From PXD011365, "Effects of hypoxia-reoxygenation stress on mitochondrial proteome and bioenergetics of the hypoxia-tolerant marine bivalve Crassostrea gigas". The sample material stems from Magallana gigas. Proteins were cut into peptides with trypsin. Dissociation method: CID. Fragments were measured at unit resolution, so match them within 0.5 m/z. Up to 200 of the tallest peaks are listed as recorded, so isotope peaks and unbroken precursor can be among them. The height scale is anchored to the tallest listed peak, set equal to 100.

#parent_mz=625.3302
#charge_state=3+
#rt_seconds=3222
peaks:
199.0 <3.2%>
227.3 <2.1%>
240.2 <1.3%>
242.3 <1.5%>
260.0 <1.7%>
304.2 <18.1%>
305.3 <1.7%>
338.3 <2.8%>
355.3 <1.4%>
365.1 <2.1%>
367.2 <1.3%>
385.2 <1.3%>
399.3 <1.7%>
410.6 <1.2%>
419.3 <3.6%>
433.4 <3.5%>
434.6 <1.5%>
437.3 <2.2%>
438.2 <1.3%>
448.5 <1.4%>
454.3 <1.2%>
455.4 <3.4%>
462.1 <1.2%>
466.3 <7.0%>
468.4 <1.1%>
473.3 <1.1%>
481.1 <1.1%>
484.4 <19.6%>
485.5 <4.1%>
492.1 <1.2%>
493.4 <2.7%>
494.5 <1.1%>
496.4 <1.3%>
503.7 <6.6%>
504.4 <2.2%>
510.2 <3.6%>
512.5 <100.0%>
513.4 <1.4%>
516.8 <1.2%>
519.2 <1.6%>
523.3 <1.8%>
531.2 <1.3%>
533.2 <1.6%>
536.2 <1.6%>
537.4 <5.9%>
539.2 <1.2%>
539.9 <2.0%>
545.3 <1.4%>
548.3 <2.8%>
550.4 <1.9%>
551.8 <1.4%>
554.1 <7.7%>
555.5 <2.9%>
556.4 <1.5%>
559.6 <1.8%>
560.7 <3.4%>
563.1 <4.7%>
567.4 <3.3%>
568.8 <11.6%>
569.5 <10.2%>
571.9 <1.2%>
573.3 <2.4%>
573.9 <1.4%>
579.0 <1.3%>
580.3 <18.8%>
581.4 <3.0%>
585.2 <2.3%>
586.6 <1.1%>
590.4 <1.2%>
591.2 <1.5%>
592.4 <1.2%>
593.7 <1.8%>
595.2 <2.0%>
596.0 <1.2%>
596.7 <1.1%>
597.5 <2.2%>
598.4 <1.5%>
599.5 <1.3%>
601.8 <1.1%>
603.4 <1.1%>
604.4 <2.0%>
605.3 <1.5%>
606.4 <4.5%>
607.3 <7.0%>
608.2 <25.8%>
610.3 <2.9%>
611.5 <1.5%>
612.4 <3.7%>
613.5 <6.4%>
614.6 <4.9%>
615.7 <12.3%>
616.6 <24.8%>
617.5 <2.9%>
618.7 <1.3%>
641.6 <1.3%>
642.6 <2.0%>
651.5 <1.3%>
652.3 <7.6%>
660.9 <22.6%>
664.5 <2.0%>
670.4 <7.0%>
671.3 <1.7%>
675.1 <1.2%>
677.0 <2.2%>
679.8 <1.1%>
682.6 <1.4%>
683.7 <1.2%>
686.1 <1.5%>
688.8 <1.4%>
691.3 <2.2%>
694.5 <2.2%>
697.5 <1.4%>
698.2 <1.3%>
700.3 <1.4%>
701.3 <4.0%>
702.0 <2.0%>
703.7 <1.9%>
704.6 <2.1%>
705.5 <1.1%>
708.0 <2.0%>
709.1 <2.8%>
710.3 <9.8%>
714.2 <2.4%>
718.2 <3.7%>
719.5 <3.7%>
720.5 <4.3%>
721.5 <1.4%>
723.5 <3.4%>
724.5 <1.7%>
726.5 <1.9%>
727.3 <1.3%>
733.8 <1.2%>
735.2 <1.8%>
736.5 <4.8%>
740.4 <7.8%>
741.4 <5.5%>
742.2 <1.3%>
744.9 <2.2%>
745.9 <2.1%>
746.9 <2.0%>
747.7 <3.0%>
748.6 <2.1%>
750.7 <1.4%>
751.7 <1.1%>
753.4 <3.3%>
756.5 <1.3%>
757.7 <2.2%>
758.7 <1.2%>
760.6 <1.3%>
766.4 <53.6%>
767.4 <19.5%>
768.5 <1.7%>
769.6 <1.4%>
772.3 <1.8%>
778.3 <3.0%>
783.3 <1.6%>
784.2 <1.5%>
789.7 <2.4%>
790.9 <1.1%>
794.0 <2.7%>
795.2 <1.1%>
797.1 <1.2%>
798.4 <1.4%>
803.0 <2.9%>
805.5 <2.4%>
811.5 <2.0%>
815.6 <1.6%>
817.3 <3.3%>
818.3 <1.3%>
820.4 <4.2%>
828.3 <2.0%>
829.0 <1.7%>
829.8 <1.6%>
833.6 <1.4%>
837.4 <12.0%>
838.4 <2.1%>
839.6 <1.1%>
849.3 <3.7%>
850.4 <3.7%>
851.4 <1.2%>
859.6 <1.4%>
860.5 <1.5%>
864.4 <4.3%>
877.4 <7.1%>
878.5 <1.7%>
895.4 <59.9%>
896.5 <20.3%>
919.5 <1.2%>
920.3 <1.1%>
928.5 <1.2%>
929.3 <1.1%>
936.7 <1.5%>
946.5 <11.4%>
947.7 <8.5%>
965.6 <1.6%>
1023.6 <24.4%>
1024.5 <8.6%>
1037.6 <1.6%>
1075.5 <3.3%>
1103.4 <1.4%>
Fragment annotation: 493.4 (y4) | 736.5 (y6 +NE) | 837.4 (y7 +T) | 1023.6 (y9 +SV) | 512.5 (y9²⁺) | 660.9 (y12²⁺ +APE) | 710.3 (y13²⁺ +V) | 455.4 (b5) | 616.6 (y11-H2O²⁺) | 494.5 (y4 iso1) | 838.4 (y7 iso1) | 1024.5 (y9 iso1)
Best candidate: GVLNAVAPESVTNEQFAK (99%)
Modified residues: none
Molecular formula: C82H132N22O28
Share of listed intensity explained: 24%
Bonds covered: 6 of 17
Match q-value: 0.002
Residues the ladder does not order: G1-A5, A7-E9, S10-V11, N13-E14, Q15-K18